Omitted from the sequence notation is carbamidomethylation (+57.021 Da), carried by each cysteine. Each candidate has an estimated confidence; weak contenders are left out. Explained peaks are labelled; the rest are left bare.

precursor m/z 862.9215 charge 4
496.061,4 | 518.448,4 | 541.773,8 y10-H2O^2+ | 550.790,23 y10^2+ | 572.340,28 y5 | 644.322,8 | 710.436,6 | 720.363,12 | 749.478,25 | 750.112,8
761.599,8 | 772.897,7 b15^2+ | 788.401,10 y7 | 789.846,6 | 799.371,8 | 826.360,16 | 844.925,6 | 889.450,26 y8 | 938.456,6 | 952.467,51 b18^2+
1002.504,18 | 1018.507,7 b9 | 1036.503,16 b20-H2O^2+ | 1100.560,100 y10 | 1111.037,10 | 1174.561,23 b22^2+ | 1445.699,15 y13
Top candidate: KESSTEEVKPSASIATEEVSEEPNTSEPQVTK as its M+1 isotope [very likely, 90%]
Formula: C143H235N37O61 | Backbone bonds with an ion: 8 of 31 | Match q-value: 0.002

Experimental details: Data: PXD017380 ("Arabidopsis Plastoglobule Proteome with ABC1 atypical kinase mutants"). The sample material stems from Arabidopsis thaliana. Conditions of this sample: strain: Col-0; time: 2.5 weeks growth; medium: soil, 16 hour photoperiod. The protein sample was treated with trypsin for digestion. The spectra were recorded on Q Exactive.